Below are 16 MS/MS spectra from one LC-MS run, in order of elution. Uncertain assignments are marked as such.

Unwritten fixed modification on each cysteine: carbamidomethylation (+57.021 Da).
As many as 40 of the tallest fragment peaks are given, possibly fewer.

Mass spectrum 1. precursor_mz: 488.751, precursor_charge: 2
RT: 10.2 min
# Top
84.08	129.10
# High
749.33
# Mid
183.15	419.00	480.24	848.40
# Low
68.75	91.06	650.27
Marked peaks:
- 650.27: y6
- 749.33: y7
- 848.40: y8
- 480.24: parent-NH3++
- 84.08: immonium K-NH3
Sequences that fit:
1. KVVDKGSDE (90%)
Explained intensity: 48% | Organism: Pseudomonas aeruginosa | Observed mass: 975.487 Da | Order not shown by the fragments: D4-E9

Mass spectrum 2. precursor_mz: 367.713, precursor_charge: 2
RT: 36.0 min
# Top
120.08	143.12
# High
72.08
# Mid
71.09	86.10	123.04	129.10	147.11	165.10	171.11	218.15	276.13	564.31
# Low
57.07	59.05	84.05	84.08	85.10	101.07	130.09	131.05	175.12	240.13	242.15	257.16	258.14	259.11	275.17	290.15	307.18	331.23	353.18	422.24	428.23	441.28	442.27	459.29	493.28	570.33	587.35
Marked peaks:
- 147.11: y1
- 275.17: y2
- 422.24: y3
- 493.28: y4
- 564.31: y5
- 171.11: b2
- 242.15: b3
- 129.10: y1-H2O
- 130.09: y1-NH3
- 257.16: y2-H2O
- 258.14: y2-NH3
- 143.12: a2
- 276.13: internal FQ
- 290.15: internal AAF
- 72.08: immonium V
- 84.05: immonium Q-NH3
- 84.08: immonium K-NH3
- 101.07: immonium Q
- 120.08: immonium F
Sequences that fit:
1. AVAAFQK (99%)
Explained intensity: 70% | Organism: Pseudomonas aeruginosa | Observed mass: 733.411 Da | Order not shown by the fragments: A1-V2

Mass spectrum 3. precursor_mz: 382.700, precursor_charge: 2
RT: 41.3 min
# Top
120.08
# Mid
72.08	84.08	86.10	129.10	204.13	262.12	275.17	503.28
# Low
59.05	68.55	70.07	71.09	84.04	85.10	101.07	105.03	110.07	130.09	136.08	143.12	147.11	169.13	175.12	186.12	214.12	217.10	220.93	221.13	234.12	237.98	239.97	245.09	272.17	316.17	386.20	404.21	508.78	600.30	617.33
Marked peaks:
- 147.11: y1
- 204.13: y2
- 275.17: y3
- 404.21: y4
- 503.28: y5
- 617.33: y6
- 262.12: b2
- 129.10: y1-H2O
- 130.09: y1-NH3
- 186.12: y2-H2O
- 386.20: y4-H2O
- 245.09: b2-NH3
- 234.12: a2
- 214.12: internal NV
- 72.08: immonium V
- 84.04: immonium E-H2O
- 84.08: immonium K-NH3
- 120.08: immonium F
Sequences that fit:
1. FNVEAGK (99%)
Explained intensity: 67% | Organism: Pseudomonas aeruginosa | Observed mass: 763.385 Da | Order not shown by the fragments: none

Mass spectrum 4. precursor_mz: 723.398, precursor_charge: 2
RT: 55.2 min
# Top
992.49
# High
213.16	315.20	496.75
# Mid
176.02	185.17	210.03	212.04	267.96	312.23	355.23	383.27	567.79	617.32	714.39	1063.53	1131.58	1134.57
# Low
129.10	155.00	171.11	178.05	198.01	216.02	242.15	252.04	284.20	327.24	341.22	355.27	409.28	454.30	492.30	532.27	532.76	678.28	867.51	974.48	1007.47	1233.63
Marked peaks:
- 315.20: y3
- 992.49: y9
- 496.75: y9++
- 1063.53: y10
- 532.27: y10++
- 1134.57: y11
- 567.79: y11++
- 1233.63: y12
- 617.32: y12++
- 213.16: b2
- 312.23: b3
- 383.27: b4
- 454.30: b5
- 1131.58: b11
- 129.10: y1-H2O
- 974.48: y9-H2O
- 185.17: a2
- 355.27: a4
- 714.39: parent-H2O++
- 171.11: internal VA
- 242.15: internal VAA
- 341.22: internal VVAA
- 532.76: y10++ 13C
Sequences that fit:
1. LVVAAPGDHRDPAK (90%)
Explained intensity: 77% | Organism: Pseudomonas aeruginosa | Observed mass: 1444.781 Da | Order not shown by the fragments: L1-V2, P6-D11, P12-K14

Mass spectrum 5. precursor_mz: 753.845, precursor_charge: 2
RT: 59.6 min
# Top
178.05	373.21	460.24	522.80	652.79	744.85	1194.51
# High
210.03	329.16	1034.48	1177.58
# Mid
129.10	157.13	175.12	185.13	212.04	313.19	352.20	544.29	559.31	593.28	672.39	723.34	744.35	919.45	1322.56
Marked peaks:
- 373.21: y3
- 460.24: y4
- 559.31: y5
- 672.39: y6
- 919.45: y8
- 1034.48: y9
- 1194.51: y10
- 1322.56: y11
- 185.13: b2
- 313.19: b3
- 129.10: y1-H2O
- 652.79: y11-H2O++
- 157.13: a2
- 744.85: parent-H2O++
Sequences that fit:
1. LAQCDSCIVSPEK (90%)
Explained intensity: 61% | Organism: Pseudomonas aeruginosa | Observed mass: 1505.675 Da | Order not shown by the fragments: L1-A2, S6-C7, P11-K13

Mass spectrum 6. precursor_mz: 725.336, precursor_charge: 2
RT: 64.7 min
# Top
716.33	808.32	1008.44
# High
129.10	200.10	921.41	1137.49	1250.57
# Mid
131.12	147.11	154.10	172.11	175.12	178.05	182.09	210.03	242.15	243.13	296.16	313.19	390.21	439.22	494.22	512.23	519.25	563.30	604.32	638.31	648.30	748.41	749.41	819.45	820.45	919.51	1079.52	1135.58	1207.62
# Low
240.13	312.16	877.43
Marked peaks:
- 175.12: y1
- 390.21: y3
- 519.25: y4
- 648.30: y5
- 808.32: y6
- 921.41: y7
- 1008.44: y8
- 1137.49: y9
- 1250.57: y10
- 200.10: b2
- 313.19: b3
- 182.09: b2-H2O
- 296.16: b3-NH3
- 512.23: b5-NH3
- 172.11: a2
- 716.33: parent-H2O++
- 243.13: internal LE
Sequences that fit:
1. QALESLCEESQR (99%)
Explained intensity: 62% | Organism: Pseudomonas aeruginosa | Observed mass: 1448.657 Da | Order not shown by the fragments: Q1-A2, S10-Q11

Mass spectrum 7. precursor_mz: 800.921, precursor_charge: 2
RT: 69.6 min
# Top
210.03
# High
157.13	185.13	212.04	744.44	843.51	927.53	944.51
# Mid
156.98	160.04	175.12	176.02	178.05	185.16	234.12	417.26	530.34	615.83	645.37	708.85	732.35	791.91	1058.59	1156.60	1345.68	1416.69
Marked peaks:
- 175.12: y1
- 417.26: y4
- 530.34: y5
- 645.37: y6
- 744.44: y7
- 843.51: y8
- 1058.59: y10
- 615.83: y12++
- 1345.68: y13
- 1416.69: y14
- 708.85: y14++
- 185.13: b2
- 1156.60: y11-NH3
- 157.13: a2
- 791.91: parent-H2O++
Sequences that fit:
1. ALADGDSQVVDLGGKR (99%)
Explained intensity: 54% | Organism: Pseudomonas aeruginosa | Observed mass: 1599.827 Da | Order not shown by the fragments: A1-L2, G5-D6, S7-Q8, G13-K15

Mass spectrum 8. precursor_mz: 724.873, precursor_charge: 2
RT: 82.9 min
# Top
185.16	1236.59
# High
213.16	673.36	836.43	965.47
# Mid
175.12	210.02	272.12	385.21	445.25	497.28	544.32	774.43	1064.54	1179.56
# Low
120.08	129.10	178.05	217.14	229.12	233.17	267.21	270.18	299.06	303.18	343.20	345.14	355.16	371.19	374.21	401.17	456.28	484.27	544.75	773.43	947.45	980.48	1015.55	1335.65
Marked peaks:
- 175.12: y1
- 303.18: y2
- 374.21: y3
- 445.25: y4
- 544.32: y5
- 673.36: y6
- 836.43: y7
- 965.47: y8
- 1064.54: y9
- 1179.56: y10
- 1236.59: y11
- 1335.65: y12
- 213.16: b2
- 270.18: b3
- 385.21: b4
- 484.27: b5
- 947.45: y8-H2O
- 185.16: a2
- 456.28: a5
- 229.12: internal VE
- 272.12: internal VGD
- 371.19: internal VGDV
- 401.17: internal GDVE
Sequences that fit:
1. LVGDVEYEVAAQR (99%)
Explained intensity: 83% | Organism: Pseudomonas aeruginosa | Observed mass: 1447.731 Da | Order not shown by the fragments: none

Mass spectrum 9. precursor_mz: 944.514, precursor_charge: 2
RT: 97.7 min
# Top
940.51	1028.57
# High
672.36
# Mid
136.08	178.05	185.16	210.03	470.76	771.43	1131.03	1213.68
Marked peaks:
- 672.36: y6
- 771.43: y7
- 1028.57: y10
- 1213.68: y12
- 185.16: a2
Sequences that fit:
1. LVEFDAGKGTVVPSLAER (60%)
Observed mass: 1887.013 Da

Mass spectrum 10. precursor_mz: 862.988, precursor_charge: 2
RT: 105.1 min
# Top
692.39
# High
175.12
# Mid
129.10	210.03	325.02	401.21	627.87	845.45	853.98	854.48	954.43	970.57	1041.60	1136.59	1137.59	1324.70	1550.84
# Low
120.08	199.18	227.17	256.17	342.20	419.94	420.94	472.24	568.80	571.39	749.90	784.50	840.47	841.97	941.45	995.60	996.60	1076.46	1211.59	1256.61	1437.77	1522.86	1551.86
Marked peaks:
- 175.12: y1
- 571.39: y5
- 784.50: y7
- 970.57: y9
- 1041.60: y10
- 627.87: y12++
- 692.39: y13++
- 749.90: y14++
- 227.17: b2
- 342.20: b3
- 941.45: b9
- 1211.59: b12
- 1324.70: b13
- 1437.77: b14
- 1550.84: b15
- 199.18: a2
- 1522.86: a15
- 853.98: parent-H2O++
- 854.48: parent-NH3++
Sequences that fit:
1. LLDEGRAGENVGILLR (99%)
Explained intensity: 63% | Organism: Pseudomonas aeruginosa | Observed mass: 1723.961 Da | Order not shown by the fragments: G5-R6, G8-E9, N10-V11

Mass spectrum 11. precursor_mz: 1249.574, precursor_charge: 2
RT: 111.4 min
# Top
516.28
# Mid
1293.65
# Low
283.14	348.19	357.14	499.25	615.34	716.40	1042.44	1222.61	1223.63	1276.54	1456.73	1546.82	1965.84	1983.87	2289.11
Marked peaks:
- 348.19: y3
- 516.28: y5
- 615.34: y6
- 716.40: y7
- 1222.61: y12
- 1293.65: y13
- 1456.73: y14
- 1042.44: b9
- 1276.54: b11
- 499.25: y5-NH3
- 1965.84: b18-NH3
- 283.14: internal PAN
- 357.14: internal PGSD
Sequences that fit:
1. LPGSDEWQEYASGSQFTVPANSK (90%)
Explained intensity: 91% | Organism: Pseudomonas aeruginosa | Observed mass: 2497.133 Da | Order not shown by the fragments: L1-E9, S12-F16, P19-A20, N21-K23

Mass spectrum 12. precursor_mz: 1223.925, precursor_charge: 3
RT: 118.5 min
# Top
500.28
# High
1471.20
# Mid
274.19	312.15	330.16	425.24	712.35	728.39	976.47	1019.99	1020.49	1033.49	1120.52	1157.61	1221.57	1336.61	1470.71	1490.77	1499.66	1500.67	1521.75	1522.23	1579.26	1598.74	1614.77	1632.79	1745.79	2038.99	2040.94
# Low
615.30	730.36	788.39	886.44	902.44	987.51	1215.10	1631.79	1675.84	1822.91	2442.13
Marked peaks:
- 274.19: y2
- 500.28: y4
- 615.30: y5
- 976.47: y8
- 1033.49: y9
- 1120.52: y10
- 1221.57: y11
- 1336.61: y12
- 1499.66: y13
- 1598.74: y14
- 1745.79: y15
- 2038.99: y18
- 1019.99: y18++
- 1470.71: y27++
- 330.16: b3
- 730.36: b7
- 1631.79: b16
- 312.15: b3-H2O
- 425.24: b4-H2O
- 712.35: b7-H2O
- 1614.77: b16-NH3
- 1020.49: y18++ 13C
- 1500.67: y13 13C
- 1632.79: b16 13C
Sequences that fit:
1. EISLADTPTAFGGEKNPPVFVYDTSGPYTDPEVR (90%)
Explained intensity: 72% | Organism: Pseudomonas aeruginosa | Observed mass: 3668.753 Da | Order not shown by the fragments: E1-S3, L4-T7, P8-N16, P17-V19, P27-T29, P31-E32, V33-R34

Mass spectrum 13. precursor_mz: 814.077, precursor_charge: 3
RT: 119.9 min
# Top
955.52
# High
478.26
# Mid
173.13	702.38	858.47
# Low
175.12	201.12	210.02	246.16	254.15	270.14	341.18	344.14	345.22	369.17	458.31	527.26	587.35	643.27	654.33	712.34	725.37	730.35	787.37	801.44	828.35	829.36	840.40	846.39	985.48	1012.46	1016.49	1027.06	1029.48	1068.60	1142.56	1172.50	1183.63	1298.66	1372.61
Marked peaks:
- 175.12: y1
- 246.16: y2
- 345.22: y3
- 458.31: y4
- 587.35: y5
- 702.38: y6
- 801.44: y7
- 858.47: y8
- 955.52: y9
- 478.26: y9++
- 1068.60: y10
- 1183.63: y11
- 1298.66: y12
- 201.12: b2
- 730.35: b7
- 787.37: b8
- 1029.48: b11
- 1142.56: b12
- 1372.61: b14
- 527.26: b5-H2O
- 712.34: b7-H2O
- 840.40: b9-H2O
- 1012.46: b11-NH3
- 173.13: a2
- 254.15: internal PGV
- 344.14: internal IDD
- 369.17: internal PGVD
Sequences that fit:
1. TVWSAGQGAGNIDDLPGVDELVAR (99%)
Explained intensity: 87% | Organism: Pseudomonas aeruginosa | Observed mass: 2439.209 Da | Order not shown by the fragments: T1-V2, W3-Q7, A9-N11

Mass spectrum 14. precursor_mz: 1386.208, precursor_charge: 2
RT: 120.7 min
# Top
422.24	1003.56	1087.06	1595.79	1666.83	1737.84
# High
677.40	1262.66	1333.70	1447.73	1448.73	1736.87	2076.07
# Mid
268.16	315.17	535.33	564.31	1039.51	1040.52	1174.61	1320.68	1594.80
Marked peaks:
- 422.24: y4
- 535.33: y5
- 677.40: y7
- 1003.56: y10
- 1174.61: y12
- 1447.73: y15
- 1594.80: y16
- 1736.87: y18
- 315.17: b3
- 1448.73: y15 13C
Sequences that fit:
1. TVNLDGPPLQAAFDASGNPTQAALGFAK (90%)
Explained intensity: 45% | Organism: Pseudomonas aeruginosa | Observed mass: 2770.401 Da | Order not shown by the fragments: T1-N3, L4-Q10, D14-S16, G17-N18, P19-Q21, G25-K28

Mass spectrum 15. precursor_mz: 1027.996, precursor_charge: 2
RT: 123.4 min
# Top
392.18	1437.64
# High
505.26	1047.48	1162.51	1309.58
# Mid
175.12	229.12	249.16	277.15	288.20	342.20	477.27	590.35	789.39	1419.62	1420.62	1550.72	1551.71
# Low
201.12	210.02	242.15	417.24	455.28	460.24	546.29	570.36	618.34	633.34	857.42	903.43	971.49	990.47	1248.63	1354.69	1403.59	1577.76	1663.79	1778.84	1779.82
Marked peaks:
- 175.12: y1
- 288.20: y2
- 417.24: y3
- 546.29: y4
- 789.39: y6
- 903.43: y7
- 990.47: y8
- 1047.48: y9
- 1162.51: y10
- 1309.58: y11
- 1437.64: y12
- 1550.72: y13
- 1663.79: y14
- 1778.84: y15
- 277.15: b2
- 392.18: b3
- 505.26: b4
- 618.34: b5
- 1419.62: y12-H2O
- 1420.62: y12-NH3
- 249.16: a2
- 477.27: a4
- 590.35: a5
- 201.12: internal LD-CO
- 229.12: internal LD
- 242.15: internal IQ
- 342.20: internal LDL
- 455.28: internal LDLI
- 1779.82: y15 13C
Sequences that fit:
1. YLDLIQFDGSNGWEEIR (99%)
Explained intensity: 91% | Observed mass: 2053.977 Da | Order not shown by the fragments: Y1-L2, G12-W13

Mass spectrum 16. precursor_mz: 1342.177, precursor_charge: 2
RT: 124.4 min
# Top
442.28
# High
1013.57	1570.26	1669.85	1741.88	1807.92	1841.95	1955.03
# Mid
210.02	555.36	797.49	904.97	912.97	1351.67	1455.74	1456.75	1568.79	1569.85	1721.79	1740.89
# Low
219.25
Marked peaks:
- 442.28: y4
- 555.36: y5
- 797.49: y7
- 1455.74: y13
- 1568.79: y14
- 1669.85: y15
- 1740.89: y16
- 1841.95: y17
- 1955.03: y18
- 912.97: y17-NH3++
- 1456.75: y13 13C
- 1741.88: y16 13C
Sequences that fit:
1. GSAEGAQQLTATLDGLEEDELLPVAR (90%)
Explained intensity: 65% | Organism: Pseudomonas aeruginosa | Observed mass: 2682.339 Da | Order not shown by the fragments: G1-Q8, D14-D19, E20-L21, P23-R26

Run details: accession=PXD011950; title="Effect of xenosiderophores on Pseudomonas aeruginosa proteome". This sample is of Pseudomonas aeruginosa PAO1 origin. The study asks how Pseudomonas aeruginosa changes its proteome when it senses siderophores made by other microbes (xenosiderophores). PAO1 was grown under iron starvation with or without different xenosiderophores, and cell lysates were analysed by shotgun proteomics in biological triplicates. Cells lysed by sonication; protein precipitated with ammonium acetate in methanol, reduced, alkylated and digested with trypsin; nanoLC-MS/MS on an EASY-nLC 1000 with a Q Exactive Plus, label-free shotgun proteomics. Experimental condition: strain: PAO1; material: cell lysate; medium: iron-starvation medium. The digestion used trypsin.